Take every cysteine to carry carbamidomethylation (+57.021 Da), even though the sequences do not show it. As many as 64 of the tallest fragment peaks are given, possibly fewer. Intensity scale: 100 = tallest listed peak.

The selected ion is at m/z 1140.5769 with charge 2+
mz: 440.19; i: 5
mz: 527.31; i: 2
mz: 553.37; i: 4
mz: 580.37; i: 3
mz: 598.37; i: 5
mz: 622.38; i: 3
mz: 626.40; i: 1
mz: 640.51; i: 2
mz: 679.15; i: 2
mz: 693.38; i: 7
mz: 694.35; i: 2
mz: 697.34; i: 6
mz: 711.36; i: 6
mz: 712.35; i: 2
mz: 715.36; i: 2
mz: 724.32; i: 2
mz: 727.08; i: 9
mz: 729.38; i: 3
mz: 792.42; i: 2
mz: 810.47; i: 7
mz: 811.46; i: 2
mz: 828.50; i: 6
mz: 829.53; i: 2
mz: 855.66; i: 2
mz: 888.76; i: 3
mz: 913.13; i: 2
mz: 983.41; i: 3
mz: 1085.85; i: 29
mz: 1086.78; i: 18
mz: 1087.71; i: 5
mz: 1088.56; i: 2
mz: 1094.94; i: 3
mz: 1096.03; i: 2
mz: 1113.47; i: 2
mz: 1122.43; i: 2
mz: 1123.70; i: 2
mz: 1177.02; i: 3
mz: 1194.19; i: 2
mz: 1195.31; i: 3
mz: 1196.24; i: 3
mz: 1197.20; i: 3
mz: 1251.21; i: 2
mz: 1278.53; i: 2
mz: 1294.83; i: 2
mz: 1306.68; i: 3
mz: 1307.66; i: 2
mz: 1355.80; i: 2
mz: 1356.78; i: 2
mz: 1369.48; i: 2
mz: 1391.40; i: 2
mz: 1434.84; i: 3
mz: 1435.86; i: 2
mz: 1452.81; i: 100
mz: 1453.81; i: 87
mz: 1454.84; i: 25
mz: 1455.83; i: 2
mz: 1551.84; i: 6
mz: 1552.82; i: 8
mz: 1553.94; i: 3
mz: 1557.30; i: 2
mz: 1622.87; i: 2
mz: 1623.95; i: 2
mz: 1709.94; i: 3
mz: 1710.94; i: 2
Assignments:
1355.80,y12
1452.81,y13
727.08,y13++
1551.84,y14
1622.87,y15
1709.94,y16
729.38,b8
828.50,b9
1434.84,y13-H2O
440.19,b5-H2O
553.37,b6-H2O
640.51,b7-H2O
711.36,b8-H2O
810.47,b9-H2O
712.35,b8-H2O M+1
811.46,b9-H2O M+1
829.53,b9 M+1
1356.78,y12 M+1
1453.81,y13 M+1
1623.95,y15 M+1
1710.94,y16 M+1
Rank 1: SIDAALSAVPPQATACCLAHVK
How sure: fairly high
Molecular formula: C97H162N28O31S2
Theoretical neutral mass: 2279.1402 Da
Precursor error: -0.4 ppm
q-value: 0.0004
Source protein: Uncharacterized protein (CHLRE_11g477850v5, A0A2K3D8G2)
Position in protein: 899-920
Residues the ladder does not order: S1-L6, P11-K22

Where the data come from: Sample source (organism): Chlamydomonas reinhardtii. Conditions of this sample: run type: fraction series; strain: UTEX 2337 (cell wall-less); material: whole cells; extract: nuclear extract (CelLytic PN kit); method: size exclusion fractionation (BioSep-SEC-s4000), Orbitrap Fusion; fraction: 27. Protease used: trypsin. Fragment masses are of low resolution, good to about 0.5 m/z.